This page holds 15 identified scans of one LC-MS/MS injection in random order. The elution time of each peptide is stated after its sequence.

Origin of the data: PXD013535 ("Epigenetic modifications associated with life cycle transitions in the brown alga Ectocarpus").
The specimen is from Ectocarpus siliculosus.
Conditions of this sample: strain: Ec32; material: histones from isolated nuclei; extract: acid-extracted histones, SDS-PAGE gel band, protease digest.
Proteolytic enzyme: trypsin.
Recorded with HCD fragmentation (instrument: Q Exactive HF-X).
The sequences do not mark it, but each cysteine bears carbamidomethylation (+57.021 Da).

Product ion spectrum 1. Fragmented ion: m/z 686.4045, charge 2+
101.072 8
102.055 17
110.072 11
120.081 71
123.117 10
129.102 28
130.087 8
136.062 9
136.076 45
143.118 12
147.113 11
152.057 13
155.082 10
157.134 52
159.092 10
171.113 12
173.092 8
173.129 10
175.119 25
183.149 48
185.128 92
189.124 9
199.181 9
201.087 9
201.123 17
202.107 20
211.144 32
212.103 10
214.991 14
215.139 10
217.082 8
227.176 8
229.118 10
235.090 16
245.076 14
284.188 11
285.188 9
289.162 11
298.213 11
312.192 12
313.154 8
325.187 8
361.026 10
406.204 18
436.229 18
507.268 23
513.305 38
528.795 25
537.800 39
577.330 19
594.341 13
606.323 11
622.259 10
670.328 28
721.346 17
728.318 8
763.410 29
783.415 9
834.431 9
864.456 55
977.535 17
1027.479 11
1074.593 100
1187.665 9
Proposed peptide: AILPLTWTTLSR (99%)
Ion assignments: 175.119 is y1, 577.330 is y5, 763.410 is y6, 864.456 is y7, 977.535 is y8, 1074.593 is y9, 537.800 is y9 2+, 594.341 is y10 2+, 185.128 is b2, 298.213 is b3, 528.795 is y9-H2O 2+, 157.134 is a2, 312.192 is internal-PLT, 159.092 is imm(W)
Retention time: 84.3 min

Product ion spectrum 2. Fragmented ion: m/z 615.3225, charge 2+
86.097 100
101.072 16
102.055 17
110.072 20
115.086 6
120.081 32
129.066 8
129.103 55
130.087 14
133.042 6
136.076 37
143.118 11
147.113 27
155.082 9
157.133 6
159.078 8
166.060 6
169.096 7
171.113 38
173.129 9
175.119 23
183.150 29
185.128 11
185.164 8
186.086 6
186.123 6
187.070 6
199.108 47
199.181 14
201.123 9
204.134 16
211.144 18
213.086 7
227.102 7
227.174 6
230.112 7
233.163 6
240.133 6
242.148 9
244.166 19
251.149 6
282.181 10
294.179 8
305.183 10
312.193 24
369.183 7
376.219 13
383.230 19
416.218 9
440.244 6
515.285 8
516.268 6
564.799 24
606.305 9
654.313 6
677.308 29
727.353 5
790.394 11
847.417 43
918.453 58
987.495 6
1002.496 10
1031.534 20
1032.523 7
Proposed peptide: TPIAGLGEDATGK (99%)
Ion assignments: 147.113 is y1, 204.134 is y2, 305.183 is y3, 376.219 is y4, 677.308 is y7, 790.394 is y8, 847.417 is y9, 918.453 is y10, 1031.534 is y11, 516.268 is y11 2+, 564.799 is y12 2+, 199.108 is b2, 312.193 is b3, 383.230 is b4, 129.103 is y1-H2O, 130.087 is y1-NH3, 186.123 is y2-H2O, 294.179 is b3-H2O, 171.113 is a2, 101.072 is internal-AG-CO, 129.066 is internal-AG, 157.133 is internal-IA-CO, 159.078 is internal-TG, 183.150 is internal-PI-CO, 185.128 is internal-IA, 187.070 is internal-GE, 211.144 is internal-PI, 230.112 is internal-ATG, 242.148 is internal-IAG, 282.181 is internal-PIA, 86.097 is imm(L/I), 102.055 is imm(E)
Retention time: 43.6 min

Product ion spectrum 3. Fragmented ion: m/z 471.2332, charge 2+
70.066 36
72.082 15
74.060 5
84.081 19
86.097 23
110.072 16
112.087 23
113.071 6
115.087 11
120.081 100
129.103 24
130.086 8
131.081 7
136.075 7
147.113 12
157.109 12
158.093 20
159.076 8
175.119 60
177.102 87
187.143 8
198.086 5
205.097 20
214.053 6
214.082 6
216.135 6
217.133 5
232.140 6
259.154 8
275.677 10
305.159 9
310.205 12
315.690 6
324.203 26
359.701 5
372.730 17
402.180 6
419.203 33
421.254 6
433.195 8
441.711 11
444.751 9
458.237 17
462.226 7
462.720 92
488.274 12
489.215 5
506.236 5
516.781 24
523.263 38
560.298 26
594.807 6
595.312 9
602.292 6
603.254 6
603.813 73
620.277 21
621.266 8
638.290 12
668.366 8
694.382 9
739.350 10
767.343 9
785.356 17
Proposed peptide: RFDSNFR (99%)
Ion assignments: 175.119 is y1, 523.263 is y4, 638.290 is y5, 785.356 is y6, 419.203 is b3, 506.236 is b4, 620.277 is b5, 767.343 is b6, 157.109 is y1-H2O, 158.093 is y1-NH3, 305.159 is y2-NH3, 621.266 is y5-NH3, 402.180 is b3-NH3, 603.254 is b5-NH3, 739.350 is a6, 462.226 is prec-H2O 2+, 462.720 is prec-NH3 2+, 112.087 is imm(R-NH3), 120.081 is imm(F)
Retention time: 26.7 min

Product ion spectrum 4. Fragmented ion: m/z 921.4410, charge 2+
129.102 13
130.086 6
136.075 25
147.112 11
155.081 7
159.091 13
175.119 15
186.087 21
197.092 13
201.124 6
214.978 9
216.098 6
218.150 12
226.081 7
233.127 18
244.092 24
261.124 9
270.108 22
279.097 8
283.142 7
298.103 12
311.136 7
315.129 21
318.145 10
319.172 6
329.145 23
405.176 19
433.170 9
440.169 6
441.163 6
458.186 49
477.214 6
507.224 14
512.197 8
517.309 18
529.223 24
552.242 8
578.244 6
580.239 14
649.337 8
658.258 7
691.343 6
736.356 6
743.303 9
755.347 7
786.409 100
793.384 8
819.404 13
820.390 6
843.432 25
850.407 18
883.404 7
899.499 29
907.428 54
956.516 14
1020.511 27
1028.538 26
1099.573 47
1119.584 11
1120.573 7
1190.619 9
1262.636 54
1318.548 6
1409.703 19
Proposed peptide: DGPYFYAELPGDVVGSR (99%)
Ion assignments: 175.119 is y1, 319.172 is y3, 517.309 is y5, 786.409 is y8, 899.499 is y9, 1028.538 is y10, 1099.573 is y11, 1262.636 is y12, 1409.703 is y13, 270.108 is b3, 433.170 is b4, 580.239 is b5, 743.303 is b6, 405.176 is a4, 552.242 is a5, 318.145 is internal-GPY, 136.075 is imm(Y)
Retention time: 84.6 min

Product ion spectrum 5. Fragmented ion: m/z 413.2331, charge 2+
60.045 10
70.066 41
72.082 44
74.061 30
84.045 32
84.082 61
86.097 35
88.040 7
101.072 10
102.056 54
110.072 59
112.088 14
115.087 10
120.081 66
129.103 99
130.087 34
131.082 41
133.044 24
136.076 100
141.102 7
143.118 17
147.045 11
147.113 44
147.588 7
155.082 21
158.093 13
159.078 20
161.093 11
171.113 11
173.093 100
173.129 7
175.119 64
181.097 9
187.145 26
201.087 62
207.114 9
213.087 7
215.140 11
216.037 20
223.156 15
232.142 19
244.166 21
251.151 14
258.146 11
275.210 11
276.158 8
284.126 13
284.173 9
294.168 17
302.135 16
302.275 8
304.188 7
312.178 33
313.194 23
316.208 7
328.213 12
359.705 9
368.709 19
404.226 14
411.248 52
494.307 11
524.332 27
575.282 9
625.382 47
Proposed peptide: AETLVHR (98%)
Ion assignments: 175.119 is y1, 312.178 is y2, 411.248 is y3, 524.332 is y4, 625.382 is y5, 313.194 is y5 2+, 201.087 is b2, 302.135 is b3, 158.093 is y1-NH3, 294.168 is y2-H2O, 304.188 is y5-H2O 2+, 368.709 is y6-H2O 2+, 284.126 is b3-H2O, 173.093 is a2, 404.226 is prec-H2O 2+, 72.082 is imm(V), 74.061 is imm(T), 84.045 is imm(E-H2O), 86.097 is imm(L/I), 102.056 is imm(E), 110.072 is imm(H), 112.088 is imm(R-NH3)
Retention time: 20.9 min

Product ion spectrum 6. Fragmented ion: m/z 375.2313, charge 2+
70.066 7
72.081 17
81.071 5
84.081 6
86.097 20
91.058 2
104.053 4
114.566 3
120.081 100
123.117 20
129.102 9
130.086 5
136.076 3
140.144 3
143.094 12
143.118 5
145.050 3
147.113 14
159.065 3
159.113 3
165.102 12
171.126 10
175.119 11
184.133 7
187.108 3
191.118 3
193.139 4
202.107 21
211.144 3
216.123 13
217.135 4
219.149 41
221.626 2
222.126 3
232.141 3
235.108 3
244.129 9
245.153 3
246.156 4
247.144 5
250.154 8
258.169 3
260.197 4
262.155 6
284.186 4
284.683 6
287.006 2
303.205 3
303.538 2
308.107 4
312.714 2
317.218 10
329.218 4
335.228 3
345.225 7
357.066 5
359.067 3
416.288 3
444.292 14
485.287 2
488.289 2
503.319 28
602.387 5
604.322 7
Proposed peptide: FVSVGLK (99%)
Ion assignments: 147.113 is y1, 260.197 is y2, 317.218 is y3, 416.288 is y4, 503.319 is y5, 602.387 is y6, 247.144 is b2, 129.102 is y1-H2O, 130.086 is y1-NH3, 219.149 is a2, 159.113 is internal-VS-CO, 187.108 is internal-VS, 244.129 is internal-SVG, 72.081 is imm(V), 84.081 is imm(K-NH3), 86.097 is imm(L/I), 120.081 is imm(F)
Retention time: 43.0 min

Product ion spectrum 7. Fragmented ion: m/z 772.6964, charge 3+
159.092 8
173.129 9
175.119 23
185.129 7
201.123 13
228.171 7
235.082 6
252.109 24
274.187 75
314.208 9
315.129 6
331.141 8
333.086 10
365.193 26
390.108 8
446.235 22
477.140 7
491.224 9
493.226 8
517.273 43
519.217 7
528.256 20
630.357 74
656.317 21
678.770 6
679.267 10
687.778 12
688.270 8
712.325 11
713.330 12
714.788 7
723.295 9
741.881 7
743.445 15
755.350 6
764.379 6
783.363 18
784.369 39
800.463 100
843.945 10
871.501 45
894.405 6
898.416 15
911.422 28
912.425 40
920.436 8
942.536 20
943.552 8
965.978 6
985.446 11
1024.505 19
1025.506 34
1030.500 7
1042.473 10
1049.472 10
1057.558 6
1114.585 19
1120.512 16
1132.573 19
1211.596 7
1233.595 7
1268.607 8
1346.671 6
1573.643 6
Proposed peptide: NHIYQQNSGCGDAAGIIAGDVR (99%)
Ion assignments: 175.119 is y1, 274.187 is y2, 446.235 is y4, 517.273 is y5, 630.357 is y6, 743.445 is y7, 800.463 is y8, 871.501 is y9, 942.536 is y10, 1057.558 is y11, 1114.585 is y12, 252.109 is b2, 365.193 is b3, 528.256 is b4, 656.317 is b5, 784.369 is b6, 898.416 is b7, 985.446 is b8, 493.226 is b8 2+, 1042.473 is b9, 687.778 is b12 2+, 723.295 is b13 2+, 1573.643 is b15, 235.082 is b2-NH3, 678.770 is b12-H2O 2+, 679.267 is b12-NH3 2+, 714.788 is b13-NH3 2+, 185.129 is internal-IA, 315.129 is internal-GDAA, 333.086 is internal-CGD, 390.108 is internal-GCGD
Retention time: 48.9 min

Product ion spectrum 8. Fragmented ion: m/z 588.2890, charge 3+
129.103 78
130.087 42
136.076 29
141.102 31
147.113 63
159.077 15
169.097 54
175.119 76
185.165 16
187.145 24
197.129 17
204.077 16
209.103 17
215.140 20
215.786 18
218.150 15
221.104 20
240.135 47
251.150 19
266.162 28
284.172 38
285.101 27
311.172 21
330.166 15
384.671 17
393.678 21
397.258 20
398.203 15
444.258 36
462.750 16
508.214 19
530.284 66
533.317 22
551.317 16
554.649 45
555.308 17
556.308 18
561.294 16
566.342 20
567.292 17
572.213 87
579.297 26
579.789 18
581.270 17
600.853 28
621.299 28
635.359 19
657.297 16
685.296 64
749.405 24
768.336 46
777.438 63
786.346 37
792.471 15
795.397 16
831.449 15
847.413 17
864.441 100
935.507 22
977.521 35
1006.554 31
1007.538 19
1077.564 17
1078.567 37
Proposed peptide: HM[Oxidation]GTEITLDNTHLHK (99%)
Ion assignments: 147.113 is y1, 284.172 is y2, 397.258 is y3, 635.359 is y5, 749.405 is y6, 864.441 is y7, 977.521 is y8, 1078.567 is y9, 285.101 is b2, 572.213 is b5, 685.296 is b6, 786.346 is b7, 393.678 is b7 2+, 129.103 is y1-H2O, 130.087 is y1-NH3, 266.162 is y2-H2O, 847.413 is y7-NH3, 221.104 is b2-CH4SO, 508.214 is b5-CH4SO, 621.299 is b6-CH4SO, 768.336 is b7-H2O, 384.671 is b7-H2O 2+, 330.166 is internal-TLD
Retention time: 28.9 min

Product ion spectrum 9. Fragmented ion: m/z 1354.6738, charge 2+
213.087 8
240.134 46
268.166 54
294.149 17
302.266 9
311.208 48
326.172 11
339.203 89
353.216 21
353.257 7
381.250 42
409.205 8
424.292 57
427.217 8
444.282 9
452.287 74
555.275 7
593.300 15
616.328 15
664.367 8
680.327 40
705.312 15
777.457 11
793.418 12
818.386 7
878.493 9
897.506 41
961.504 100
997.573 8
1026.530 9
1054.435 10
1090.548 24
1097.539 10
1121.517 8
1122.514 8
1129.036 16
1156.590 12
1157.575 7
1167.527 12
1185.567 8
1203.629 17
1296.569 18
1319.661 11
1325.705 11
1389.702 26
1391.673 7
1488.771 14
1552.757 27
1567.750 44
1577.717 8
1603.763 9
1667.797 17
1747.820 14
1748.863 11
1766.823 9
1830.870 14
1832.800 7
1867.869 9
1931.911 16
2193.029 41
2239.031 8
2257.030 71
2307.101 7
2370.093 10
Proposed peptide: APAVLPDLTYDYGELEPAISGEIM[Oxidation]K (99%)
Ion assignments: 294.149 is y2, 593.300 is y5, 680.327 is y6, 793.418 is y7, 961.504 is y9, 1090.548 is y10, 1203.629 is y11, 1389.702 is y13, 1552.757 is y14, 1667.797 is y15, 1830.870 is y16, 1931.911 is y17, 2257.030 is y20, 1129.036 is y20 2+, 1185.567 is y21 2+, 240.134 is b3, 339.203 is b4, 452.287 is b5, 664.367 is b7, 777.457 is b8, 878.493 is b9, 1156.590 is b11, 1319.661 is b12, 1747.820 is b16, 616.328 is y6-CH4SO, 897.506 is y9-CH4SO, 1325.705 is y13-CH4SO, 2239.031 is y20-H2O, 311.208 is a4, 424.292 is a5, 213.087 is internal-PD, 268.166 is internal-PAV, 326.172 is internal-LPD, 381.250 is internal-PAVL, 427.217 is internal-PDLT, 555.275 is internal-PAISGE, 705.312 is internal-PDLTYD
Retention time: 93.5 min

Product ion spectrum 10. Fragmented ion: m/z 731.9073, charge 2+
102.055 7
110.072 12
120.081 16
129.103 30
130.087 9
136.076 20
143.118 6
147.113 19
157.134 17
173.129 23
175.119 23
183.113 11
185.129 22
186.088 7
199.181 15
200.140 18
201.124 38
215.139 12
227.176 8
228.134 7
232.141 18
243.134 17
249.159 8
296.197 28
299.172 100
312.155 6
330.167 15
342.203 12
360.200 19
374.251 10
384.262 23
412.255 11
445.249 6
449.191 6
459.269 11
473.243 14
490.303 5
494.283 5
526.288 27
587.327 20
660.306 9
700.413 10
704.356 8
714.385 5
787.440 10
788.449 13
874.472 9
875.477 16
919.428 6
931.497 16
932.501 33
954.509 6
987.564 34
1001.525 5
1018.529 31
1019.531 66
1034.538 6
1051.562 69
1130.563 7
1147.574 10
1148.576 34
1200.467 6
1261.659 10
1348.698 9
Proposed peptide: LANLPAFM[Oxidation]VTNKK (99%)
Ion assignments: 147.113 is y1, 490.303 is y4, 954.509 is y8, 1051.562 is y9, 526.288 is y9 2+, 185.129 is b2, 299.172 is b3, 412.255 is b4, 129.103 is y1-H2O, 130.087 is y1-NH3, 987.564 is y9-CH4SO, 1034.538 is y9-NH3, 494.283 is y9-CH4SO 2+, 1261.659 is y11-NH3, 157.134 is a2, 384.262 is a4, 120.081 is imm(F)
Apparently also in the isolation window: ISLESGSSIQVQGR (2+), giving 175.119 is y1, 201.124 is b2, 232.141 is y2, 360.200 is y3, 459.269 is y4, 587.327 is y5, 700.413 is y6, 787.440 is y7, 874.472 is y8, 931.497 is y9, 1018.529 is y10, 1147.574 is y11
Retention time: 49.4 min

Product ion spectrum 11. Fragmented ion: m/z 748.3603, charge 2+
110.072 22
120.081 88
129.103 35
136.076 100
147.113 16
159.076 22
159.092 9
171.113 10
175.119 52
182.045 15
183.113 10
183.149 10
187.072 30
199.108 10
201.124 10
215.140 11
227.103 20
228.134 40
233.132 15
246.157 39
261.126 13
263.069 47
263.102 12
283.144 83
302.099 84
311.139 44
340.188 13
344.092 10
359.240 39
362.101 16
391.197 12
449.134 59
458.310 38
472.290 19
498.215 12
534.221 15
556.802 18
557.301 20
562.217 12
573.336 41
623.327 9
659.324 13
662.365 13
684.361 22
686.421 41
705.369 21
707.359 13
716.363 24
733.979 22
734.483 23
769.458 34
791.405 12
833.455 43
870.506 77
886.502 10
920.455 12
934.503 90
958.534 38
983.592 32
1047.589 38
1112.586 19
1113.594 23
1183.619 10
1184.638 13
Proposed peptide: DADM[Oxidation]LTM[Oxidation]LDVLAR (99%)
Ion assignments: 175.119 is y1, 246.157 is y2, 359.240 is y3, 458.310 is y4, 573.336 is y5, 686.421 is y6, 833.455 is y7, 934.503 is y8, 1047.589 is y9, 187.072 is b2, 302.099 is b3, 449.134 is b4, 562.217 is b5, 769.458 is y7-CH4SO, 870.506 is y8-CH4SO, 983.592 is y9-CH4SO, 159.076 is a2, 534.221 is a5, 716.363 is prec-CH4SO 2+
Retention time: 76.3 min

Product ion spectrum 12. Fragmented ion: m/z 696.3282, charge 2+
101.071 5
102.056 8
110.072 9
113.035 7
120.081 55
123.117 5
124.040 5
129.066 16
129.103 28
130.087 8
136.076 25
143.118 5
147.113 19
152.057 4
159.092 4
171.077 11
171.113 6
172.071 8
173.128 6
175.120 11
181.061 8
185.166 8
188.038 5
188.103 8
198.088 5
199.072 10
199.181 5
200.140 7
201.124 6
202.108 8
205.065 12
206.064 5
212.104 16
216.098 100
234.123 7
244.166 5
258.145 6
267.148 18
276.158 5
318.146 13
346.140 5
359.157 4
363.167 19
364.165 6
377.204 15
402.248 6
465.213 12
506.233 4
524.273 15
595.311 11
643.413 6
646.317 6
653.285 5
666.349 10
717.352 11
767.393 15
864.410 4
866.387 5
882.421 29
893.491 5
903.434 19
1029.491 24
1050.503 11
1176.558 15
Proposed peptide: TNFFDTAAFTEK (99%)
Ion assignments: 147.113 is y1, 276.158 is y2, 377.204 is y3, 524.273 is y4, 595.311 is y5, 666.349 is y6, 767.393 is y7, 882.421 is y8, 1029.491 is y9, 1176.558 is y10, 216.098 is b2, 363.167 is b3, 129.103 is y1-H2O, 130.087 is y1-NH3, 258.145 is y2-H2O, 864.410 is y8-H2O, 198.088 is b2-H2O, 199.072 is b2-NH3, 346.140 is b3-NH3, 188.103 is a2, 359.157 is internal-DTAA, 102.056 is imm(E), 120.081 is imm(F)
Retention time: 69.0 min

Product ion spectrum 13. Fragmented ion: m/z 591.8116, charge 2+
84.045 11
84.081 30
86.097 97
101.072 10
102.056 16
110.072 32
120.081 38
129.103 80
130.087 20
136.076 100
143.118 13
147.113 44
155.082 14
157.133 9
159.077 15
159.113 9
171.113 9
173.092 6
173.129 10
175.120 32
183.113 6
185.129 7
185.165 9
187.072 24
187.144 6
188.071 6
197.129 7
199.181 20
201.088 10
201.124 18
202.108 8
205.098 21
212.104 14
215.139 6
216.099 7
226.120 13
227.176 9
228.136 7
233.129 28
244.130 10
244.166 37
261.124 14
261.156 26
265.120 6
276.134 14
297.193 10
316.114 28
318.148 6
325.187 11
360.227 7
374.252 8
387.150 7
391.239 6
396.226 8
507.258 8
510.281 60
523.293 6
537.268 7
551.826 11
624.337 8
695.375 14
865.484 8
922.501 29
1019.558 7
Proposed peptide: YPGGLATYVNK (99%)
Ion assignments: 147.113 is y1, 261.156 is y2, 360.227 is y3, 523.293 is y4, 624.337 is y5, 695.375 is y6, 865.484 is y8, 922.501 is y9, 1019.558 is y10, 510.281 is y10 2+, 261.124 is b2, 318.148 is b3, 129.103 is y1-H2O, 130.087 is y1-NH3, 244.130 is y2-NH3, 396.226 is y7-NH3 2+, 233.129 is a2, 143.118 is internal-GL-CO, 155.082 is internal-PG, 157.133 is internal-LA-CO, 171.113 is internal-GL, 173.092 is internal-AT, 185.129 is internal-LA, 212.104 is internal-PGG, 228.136 is internal-GGL, 265.120 is internal-TY, 325.187 is internal-PGGL, 84.081 is imm(K-NH3), 86.097 is imm(L/I), 136.076 is imm(Y)
Retention time: 48.2 min

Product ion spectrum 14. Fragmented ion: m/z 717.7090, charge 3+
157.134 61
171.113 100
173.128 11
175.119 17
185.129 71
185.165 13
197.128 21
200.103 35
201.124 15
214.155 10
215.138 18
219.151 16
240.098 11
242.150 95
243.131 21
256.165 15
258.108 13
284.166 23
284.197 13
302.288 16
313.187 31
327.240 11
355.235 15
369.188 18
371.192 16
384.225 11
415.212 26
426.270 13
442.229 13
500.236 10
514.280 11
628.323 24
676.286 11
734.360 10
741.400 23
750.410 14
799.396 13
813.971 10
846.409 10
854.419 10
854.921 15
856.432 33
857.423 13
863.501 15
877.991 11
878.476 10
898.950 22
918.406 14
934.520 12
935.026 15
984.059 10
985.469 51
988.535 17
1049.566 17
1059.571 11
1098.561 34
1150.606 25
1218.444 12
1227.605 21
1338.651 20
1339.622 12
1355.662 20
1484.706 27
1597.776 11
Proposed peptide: AVALAQLEQEIEDLNVMHK (99%)
Ion assignments: 415.212 is y3, 514.280 is y4, 628.323 is y5, 741.400 is y6, 856.432 is y7, 985.469 is y8, 1098.561 is y9, 1227.605 is y10, 1355.662 is y11, 1484.706 is y12, 1597.776 is y13, 799.396 is y13 2+, 898.950 is y15 2+, 171.113 is b2, 242.150 is b3, 355.235 is b4, 426.270 is b5, 854.419 is y14-H2O 2+, 854.921 is y14-NH3 2+, 214.155 is a3, 327.240 is a4, 157.134 is internal-AL-CO, 185.129 is internal-AL, 200.103 is internal-AQ, 215.138 is internal-LE-CO, 240.098 is internal-EQ-H2O, 243.131 is internal-LE, 256.165 is internal-ALA, 258.108 is internal-EQ, 284.197 is internal-VAL, 313.187 is internal-LAQ, 371.192 is internal-QLE, 384.225 is internal-ALAQ, 442.229 is internal-AQLE, 500.236 is internal-LEQE
Retention time: 90.0 min

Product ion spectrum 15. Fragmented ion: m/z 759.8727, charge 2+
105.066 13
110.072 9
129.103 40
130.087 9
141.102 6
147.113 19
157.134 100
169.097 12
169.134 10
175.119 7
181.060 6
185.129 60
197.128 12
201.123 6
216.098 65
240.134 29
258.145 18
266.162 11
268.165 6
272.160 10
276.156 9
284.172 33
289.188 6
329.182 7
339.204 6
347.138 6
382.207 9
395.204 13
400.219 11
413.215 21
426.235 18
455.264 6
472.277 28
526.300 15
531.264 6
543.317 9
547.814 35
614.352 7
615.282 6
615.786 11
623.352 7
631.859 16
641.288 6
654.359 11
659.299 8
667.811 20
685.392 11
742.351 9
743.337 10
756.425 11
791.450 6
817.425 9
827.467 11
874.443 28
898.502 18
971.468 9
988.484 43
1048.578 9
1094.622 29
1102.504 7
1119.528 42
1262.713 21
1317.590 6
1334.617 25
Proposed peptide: AISQMNGYQIEHK (99%)
Ion assignments: 147.113 is y1, 284.172 is y2, 413.215 is y3, 526.300 is y4, 654.359 is y5, 817.425 is y6, 874.443 is y7, 988.484 is y8, 1119.528 is y9, 1334.617 is y11, 667.811 is y11 2+, 185.129 is b2, 272.160 is b3, 400.219 is b4, 531.264 is b5, 129.103 is y1-H2O, 130.087 is y1-NH3, 266.162 is y2-H2O, 395.204 is y3-H2O, 971.468 is y8-NH3, 1102.504 is y9-NH3, 615.786 is y10-NH3 2+, 1317.590 is y11-NH3, 659.299 is y11-NH3 2+, 382.207 is b4-H2O, 157.134 is a2, 201.123 is internal-IS, 216.098 is internal-SQ, 329.182 is internal-ISQ, 347.138 is internal-SQM, 110.072 is imm(H)
Apparently also in the isolation window: KEPAPVAAAAAAPVEK (2+), giving 258.145 is b2, 276.156 is y2, 426.235 is b4, 472.277 is y4, 543.317 is y5, 614.352 is y6, 685.392 is y7, 756.425 is y8, 827.467 is y9, 898.502 is y10, 1048.578 is b12, 1094.622 is y12, 1262.713 is y14
Retention time: 35.5 min